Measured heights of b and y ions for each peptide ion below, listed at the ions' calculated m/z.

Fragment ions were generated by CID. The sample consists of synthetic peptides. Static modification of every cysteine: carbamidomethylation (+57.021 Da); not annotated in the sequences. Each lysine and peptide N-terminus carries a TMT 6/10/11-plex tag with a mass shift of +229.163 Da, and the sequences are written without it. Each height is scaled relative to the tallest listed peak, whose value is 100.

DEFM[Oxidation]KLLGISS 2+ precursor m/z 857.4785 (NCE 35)
345.197 11 b1
474.240 8 b2
476.271 1 y5
563.304 6 b5++
619.846 25 b6++
621.308 7 b3
676.388 55 b7++
704.899 73 b8++
761.441 100 b9++
768.344 4 b4
804.957 38 b10++
946.613 5 y7
1093.649 2 y8
1125.601 3 b5
1238.686 4 b6
1240.717 5 y9
1351.770 2 b7
1369.760 6 y10

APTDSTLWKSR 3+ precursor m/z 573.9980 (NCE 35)
301.207 8 b1
403.248 3 y4++
459.790 2 y5++
499.308 1 b3
510.314 1 y6++
553.830 100 y7++
611.343 1 y8++
614.335 38 b4
619.409 1 y3
701.367 3 b5
710.393 18 y10++
729.922 5 b9++
773.438 9 b10++
802.414 3 b6
805.488 2 y4
915.498 2 b7

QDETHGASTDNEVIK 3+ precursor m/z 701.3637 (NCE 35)
358.229 2 b1
376.276 37 y1
420.706 8 b5++
449.217 27 b6++
473.256 15 b2
473.774 3 y6++
484.735 34 b7++
489.360 62 y2
528.251 12 b8++
567.814 2 y8++
578.775 2 b9++
588.428 39 y3
602.298 16 b3
603.332 5 y9++
631.843 2 y10++
636.289 36 b10++
693.310 17 b11++
703.346 1 b4
717.471 12 y4
750.896 13 y12++
757.831 100 b12++
807.366 89 b13++
815.418 5 y13++
831.514 27 y5
840.405 17 b5
863.908 31 b14++
897.426 2 b6
946.541 16 y6
968.464 6 b7
1047.588 7 y7
1134.620 10 y8
1205.657 2 y9
1262.679 5 y10
1271.570 1 b10

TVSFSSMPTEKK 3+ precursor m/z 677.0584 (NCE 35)
331.218 23 b1
367.270 39 y2++
376.276 23 y1
430.286 20 b2
431.792 11 y3++
482.316 2 y4++
517.318 20 b3
530.842 100 y5++
596.362 16 y6++
639.878 16 y7++
664.387 9 b4
683.394 14 y8++
733.534 20 y2
751.419 16 b5
756.928 30 y9++
800.444 41 y10++
827.450 32 b11++
838.451 36 b6
849.979 64 y11++
862.576 7 y3
963.624 9 y4
969.491 30 b7
1060.677 52 y5
1167.592 2 b9
1191.717 5 y6
1278.749 5 y7
1296.634 9 b10
1365.781 2 y8

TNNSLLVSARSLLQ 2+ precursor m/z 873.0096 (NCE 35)
331.218 4 b1
445.261 4 b2
460.277 1 y4
493.803 1 y9++
550.345 1 y10++
559.304 4 b3
593.861 1 y11++
616.378 4 y5
643.375 15 b10++
646.336 10 b4
686.891 7 b11++
687.415 8 y6
707.904 1 y13++
743.433 41 b12++
759.420 28 b5
774.447 24 y7
799.975 100 b13++
971.572 25 b7
986.599 13 y9
1058.604 6 b8
1099.683 8 y10
1129.641 6 b9
1186.715 8 y11
1300.758 4 y12
1414.801 6 y13
1485.859 1 b12
1598.943 3 b13

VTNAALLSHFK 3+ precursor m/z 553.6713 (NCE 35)
329.239 2 b1
330.705 33 y3++
374.221 23 y4++
376.276 46 y1
430.763 14 y5++
487.305 4 y6++
522.824 5 y7++
523.344 100 y2
544.329 4 b3
568.835 15 b9++
615.366 15 b4
642.369 22 b10++
660.403 38 y3
665.888 5 y10++
686.403 52 b5
747.435 40 y4
799.488 51 b6
860.519 9 y5
912.572 22 b7
973.603 1 y6
999.604 21 b8

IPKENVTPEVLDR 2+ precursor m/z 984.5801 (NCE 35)
343.254 9 b1
502.298 6 y4
620.887 3 b7++
728.394 9 y6
733.935 4 b9++
783.469 4 b10++
797.565 4 b3
813.457 100 y12++
829.441 5 y7
840.011 2 b11++
897.524 13 b12++
926.608 5 b4
928.510 3 y8
1040.651 3 b5
1042.553 8 y9
1139.719 4 b6
1171.595 3 y10
1240.767 6 b7
1466.862 5 b9
1565.930 2 b10
1625.906 33 y12
1794.041 14 b12

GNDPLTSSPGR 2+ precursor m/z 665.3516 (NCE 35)
329.193 2 y3
401.235 3 b2
416.225 1 y4
503.257 2 y5
516.262 100 b3
604.305 2 y6
726.398 3 b5
814.442 100 y8
827.446 2 b6
914.478 2 b7
1001.510 4 b8
1155.584 1 b10

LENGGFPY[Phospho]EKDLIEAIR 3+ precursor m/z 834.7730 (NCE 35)
288.203 1 y2
343.254 8 b1
359.240 21 y3
472.297 15 b2
488.283 10 y4
586.340 12 b3
593.871 29 y8++
601.367 9 y5
643.361 6 b4
700.383 23 b5
714.451 73 y6
779.908 12 y10++
828.434 9 y11++
829.478 3 y7
837.421 1 b10++
847.451 42 b6
894.934 100 b11++
901.968 5 y12++
930.479 11 y13++
944.504 3 b7
951.476 15 b12++
958.990 23 y14++
1008.018 20 b13++
1016.011 21 y15++
1072.540 52 b14++
1080.532 5 y16++
1108.058 35 b15++
1164.600 30 b16++
1187.534 4 b8
1315.778 1 y9
1316.576 7 b9
1558.808 2 y10
1655.861 2 y11

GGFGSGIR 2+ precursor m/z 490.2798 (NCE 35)
175.119 39 y1
287.192 8 b1
288.203 3 y2
344.213 9 b2
345.224 8 y3
432.257 4 y4
548.303 18 b4
635.335 28 b5
636.346 13 y6
692.357 100 b6
693.368 43 y7
805.441 68 b7

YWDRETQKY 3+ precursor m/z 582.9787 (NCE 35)
182.081 4 y1
270.173 9 y2++
384.726 15 y4++
393.234 13 b1
425.724 14 b4++
449.248 2 y5++
490.245 8 b5++
527.298 100 y6++
539.339 31 y2
540.769 12 b6++
604.799 3 b7++
667.398 14 y3
677.851 25 y8++
694.340 69 b3
768.445 15 y4
783.427 2 b8++
897.488 12 y5
1053.589 1 y6

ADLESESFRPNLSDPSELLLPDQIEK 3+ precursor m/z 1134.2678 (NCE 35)
376.276 3 y1
416.234 5 b2
505.318 3 y2
618.402 2 y3
632.822 2 b9++
658.361 3 b4
746.461 7 y4
861.488 1 y5
874.436 3 b6
895.942 100 b14++
958.541 28 y6
961.468 1 b7
1052.505 6 b17++
1071.625 5 y7
1108.536 4 b8
1109.047 7 b18++
1165.589 19 b19++
1184.709 2 y8
1222.131 32 b20++
1264.637 5 b9
1297.793 2 y9
1328.171 12 b22++
1372.221 2 y22++
1392.200 2 b23++
1448.743 1 b24++
1493.285 6 y24++
1513.867 2 y11
1550.798 3 y25++
1610.920 31 y12
1790.876 4 b14